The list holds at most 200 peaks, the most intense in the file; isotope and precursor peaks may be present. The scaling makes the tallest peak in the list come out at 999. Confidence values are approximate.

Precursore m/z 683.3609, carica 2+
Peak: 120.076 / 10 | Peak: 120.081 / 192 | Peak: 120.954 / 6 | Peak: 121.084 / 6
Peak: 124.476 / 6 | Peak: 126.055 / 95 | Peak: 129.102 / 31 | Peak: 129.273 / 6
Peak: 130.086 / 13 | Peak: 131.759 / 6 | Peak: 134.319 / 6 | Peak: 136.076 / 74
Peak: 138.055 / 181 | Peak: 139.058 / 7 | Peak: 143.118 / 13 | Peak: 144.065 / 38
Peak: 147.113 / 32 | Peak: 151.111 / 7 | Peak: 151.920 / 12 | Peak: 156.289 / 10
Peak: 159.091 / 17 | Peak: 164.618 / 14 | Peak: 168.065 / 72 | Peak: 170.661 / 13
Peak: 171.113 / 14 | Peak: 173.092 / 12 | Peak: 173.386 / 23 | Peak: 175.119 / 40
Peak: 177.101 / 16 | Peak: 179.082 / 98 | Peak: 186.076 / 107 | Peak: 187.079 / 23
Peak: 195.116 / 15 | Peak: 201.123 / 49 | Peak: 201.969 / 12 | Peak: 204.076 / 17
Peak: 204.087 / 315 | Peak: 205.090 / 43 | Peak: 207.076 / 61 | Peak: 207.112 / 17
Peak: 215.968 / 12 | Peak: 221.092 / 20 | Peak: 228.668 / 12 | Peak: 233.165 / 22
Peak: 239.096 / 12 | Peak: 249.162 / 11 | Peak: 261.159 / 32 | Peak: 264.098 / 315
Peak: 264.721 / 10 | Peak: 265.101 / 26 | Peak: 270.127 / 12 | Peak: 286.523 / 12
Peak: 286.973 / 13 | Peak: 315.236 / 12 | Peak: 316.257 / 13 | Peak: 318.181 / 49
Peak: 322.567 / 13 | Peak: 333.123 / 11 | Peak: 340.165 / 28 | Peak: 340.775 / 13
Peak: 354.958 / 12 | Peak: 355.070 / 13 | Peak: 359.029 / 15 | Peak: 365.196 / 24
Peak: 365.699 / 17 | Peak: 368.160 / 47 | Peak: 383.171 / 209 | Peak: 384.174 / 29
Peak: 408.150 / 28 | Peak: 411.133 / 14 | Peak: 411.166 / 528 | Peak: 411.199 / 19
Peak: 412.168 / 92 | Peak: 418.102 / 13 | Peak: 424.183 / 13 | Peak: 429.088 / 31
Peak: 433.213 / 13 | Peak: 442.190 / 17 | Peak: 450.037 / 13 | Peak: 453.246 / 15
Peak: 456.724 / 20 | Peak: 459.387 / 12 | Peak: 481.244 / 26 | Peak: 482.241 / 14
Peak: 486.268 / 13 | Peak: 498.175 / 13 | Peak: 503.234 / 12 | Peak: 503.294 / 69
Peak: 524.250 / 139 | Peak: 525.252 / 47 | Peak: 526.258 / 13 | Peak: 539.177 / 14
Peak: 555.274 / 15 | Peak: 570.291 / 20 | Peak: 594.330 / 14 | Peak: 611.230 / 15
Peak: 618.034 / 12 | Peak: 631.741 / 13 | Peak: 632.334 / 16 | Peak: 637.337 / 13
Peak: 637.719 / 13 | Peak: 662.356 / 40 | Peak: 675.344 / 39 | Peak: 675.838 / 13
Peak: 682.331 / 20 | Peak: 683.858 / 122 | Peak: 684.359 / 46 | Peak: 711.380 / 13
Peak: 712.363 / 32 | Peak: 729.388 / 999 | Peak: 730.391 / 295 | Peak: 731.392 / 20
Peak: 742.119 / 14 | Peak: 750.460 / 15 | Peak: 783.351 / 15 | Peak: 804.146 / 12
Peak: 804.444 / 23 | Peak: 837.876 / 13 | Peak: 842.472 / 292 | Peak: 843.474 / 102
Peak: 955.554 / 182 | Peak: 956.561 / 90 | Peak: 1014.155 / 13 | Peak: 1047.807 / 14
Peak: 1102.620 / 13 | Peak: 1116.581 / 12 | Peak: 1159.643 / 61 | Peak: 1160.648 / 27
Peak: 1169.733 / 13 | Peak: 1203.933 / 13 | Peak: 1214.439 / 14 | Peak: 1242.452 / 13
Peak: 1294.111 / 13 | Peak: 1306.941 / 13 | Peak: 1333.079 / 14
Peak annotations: 175.119 is y1; 503.294 is y4; 632.334 is y5; 729.388 is y6; 365.196 is y6++; 842.472 is y7; 955.554 is y8; 1102.620 is y9; 1159.643 is y10; 207.076 is b1; 264.098 is b2; 411.166 is b3; 524.250 is b4; 637.337 is b5; 486.268 is y4-NH3; 711.380 is y6-H2O; 712.363 is y6-NH3; 179.082 is a1; 383.171 is a3; 233.165 is int. FL-CO; 261.159 is int. FL; 318.181 is int. GFL; 442.190 is int. PESQ; 555.274 is int. PESQI; 120.081 is imm. F; 136.076 is imm. Y; 121.084 is imm. F M+1; 265.101 is b2 M+1; 365.699 is y6++ M+1; 384.174 is a3 M+1; 412.168 is b3 M+1; 525.252 is b4 M+1; 526.258 is b4 M+2; 730.391 is y6 M+1; 731.392 is y6 M+2; 843.474 is y7 M+1; 956.561 is y8 M+1; 1160.648 is y10 M+1
Match: [Carbamyl]-YGFLLPESQIR
Match confidence: 90%
Modifications: carbamylation on the N-terminus
Bond coverage: 8 of 10
Observed mass: 1364.707 Da
Stretches of unproven order: S8-I10

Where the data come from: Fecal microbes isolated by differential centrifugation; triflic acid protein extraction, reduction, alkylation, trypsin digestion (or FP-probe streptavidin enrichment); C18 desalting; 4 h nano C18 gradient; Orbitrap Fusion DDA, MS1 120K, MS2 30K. Cleaved with trypsin. MS2 spectra: HCD, acquired on Orbitrap Fusion.